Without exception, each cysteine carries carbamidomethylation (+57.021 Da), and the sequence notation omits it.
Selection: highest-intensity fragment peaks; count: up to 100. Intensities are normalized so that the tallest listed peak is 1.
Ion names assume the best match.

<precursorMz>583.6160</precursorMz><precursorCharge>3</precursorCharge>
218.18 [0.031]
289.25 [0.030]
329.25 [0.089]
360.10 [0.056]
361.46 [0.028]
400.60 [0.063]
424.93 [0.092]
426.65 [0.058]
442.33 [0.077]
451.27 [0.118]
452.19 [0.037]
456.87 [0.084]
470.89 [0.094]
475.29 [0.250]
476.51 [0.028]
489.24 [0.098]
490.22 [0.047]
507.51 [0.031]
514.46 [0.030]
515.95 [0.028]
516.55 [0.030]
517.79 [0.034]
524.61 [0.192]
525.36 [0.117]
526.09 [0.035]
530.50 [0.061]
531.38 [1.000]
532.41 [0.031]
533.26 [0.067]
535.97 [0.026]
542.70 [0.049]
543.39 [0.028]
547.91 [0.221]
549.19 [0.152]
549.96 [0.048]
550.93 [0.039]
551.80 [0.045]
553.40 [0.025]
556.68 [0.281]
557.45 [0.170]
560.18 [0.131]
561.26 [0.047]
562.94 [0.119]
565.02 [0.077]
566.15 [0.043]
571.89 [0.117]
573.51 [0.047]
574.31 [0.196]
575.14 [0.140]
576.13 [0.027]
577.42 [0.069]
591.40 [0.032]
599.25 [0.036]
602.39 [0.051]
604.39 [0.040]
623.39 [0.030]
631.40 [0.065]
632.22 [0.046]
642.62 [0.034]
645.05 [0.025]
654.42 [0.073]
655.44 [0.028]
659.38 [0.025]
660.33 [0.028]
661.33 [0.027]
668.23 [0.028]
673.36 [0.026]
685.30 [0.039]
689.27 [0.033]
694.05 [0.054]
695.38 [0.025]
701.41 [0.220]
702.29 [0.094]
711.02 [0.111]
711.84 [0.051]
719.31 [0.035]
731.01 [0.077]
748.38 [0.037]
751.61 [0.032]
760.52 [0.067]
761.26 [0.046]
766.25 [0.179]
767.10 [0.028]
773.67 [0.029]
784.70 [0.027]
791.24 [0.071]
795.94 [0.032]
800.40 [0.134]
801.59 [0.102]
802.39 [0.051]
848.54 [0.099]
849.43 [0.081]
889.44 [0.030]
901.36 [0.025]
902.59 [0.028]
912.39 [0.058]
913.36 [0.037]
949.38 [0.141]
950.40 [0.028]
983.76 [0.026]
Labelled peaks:
- 218.18: y2
- 289.25: y3
- 489.24: y5
- 631.40: y7
- 848.54: y9
- 424.93: y9^2
- 949.38: y10
- 475.29: y10^2
- 524.61: y11^2
- 711.02: y14^2
- 329.25: b3
- 602.39: b5
- 701.41: b6
- 800.40: b7
- 901.36: b8
- 451.27: b8^2
- 766.25: b15^2
- 470.89: b9-H2O^2
- 560.18: y6 or b10^2
- 574.31: y12^2 or a5
- 702.29: b6+i
- 950.40: y10+i
Suggested sequence: NDVICVVTGCAAQ[Deamidated]AAAK (almost certain, 99%)
Modifications: deamidation on Q13 | Molecular formula: C71H121N21O26S2 | Theoretical neutral mass: 1747.8233 Da | Matched intensity: 32% | Bond coverage: 9 of 16 | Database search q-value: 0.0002

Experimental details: Species of origin: Eubacterium limosum. Experimental condition: strain: ATCC 8486; genome: CP019962.1; material: cells; treatment: gamma-butyrobetaine as growth substrate; dose: 50 mM; medium: defined anaerobic low salt medium. Peptides were generated by digestion with trypsin. Instrument used: Orbitrap Fusion. Expect fragment mass errors of up to 0.5 m/z.